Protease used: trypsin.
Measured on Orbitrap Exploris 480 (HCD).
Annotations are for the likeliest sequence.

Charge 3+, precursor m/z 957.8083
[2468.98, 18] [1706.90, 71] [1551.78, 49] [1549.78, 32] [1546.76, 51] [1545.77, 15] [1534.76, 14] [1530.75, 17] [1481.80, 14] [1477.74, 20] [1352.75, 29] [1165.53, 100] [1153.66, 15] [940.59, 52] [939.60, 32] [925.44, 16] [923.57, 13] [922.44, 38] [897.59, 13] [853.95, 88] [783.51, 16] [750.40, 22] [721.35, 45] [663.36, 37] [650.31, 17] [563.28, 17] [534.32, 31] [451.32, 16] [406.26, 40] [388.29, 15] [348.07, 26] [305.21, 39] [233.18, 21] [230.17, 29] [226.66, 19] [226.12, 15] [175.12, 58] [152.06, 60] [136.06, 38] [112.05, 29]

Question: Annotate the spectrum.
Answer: 175.12 -> y1, 563.28 -> y5, 650.31 -> y6, 721.35 -> y7, 1153.66 -> y8, 1352.75 -> y10, 1481.80 -> y11, 1706.90 -> y13, 853.95 -> y13++, 406.26 -> b1, 534.32 -> b2, 663.36 -> b3, 750.40 -> b4, 922.44 -> b6, 1165.53 -> b8, 226.12 -> int PQ, 305.21 -> intact tag

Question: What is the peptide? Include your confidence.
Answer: [TMTpro]-TQESGDQDPQEAQK[TMTpro]ASSATER
Probability: 99%

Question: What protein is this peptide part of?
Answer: Ladinin-1 (LAD1, O00515), residues 482 to 502.

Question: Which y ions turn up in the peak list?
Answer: y1, y5, y6, y7, y8, y10, y11 and y13.

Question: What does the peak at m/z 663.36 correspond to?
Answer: The ion b3 accounts for m/z 663.36: the first 3 residues (TQE), charge 1+.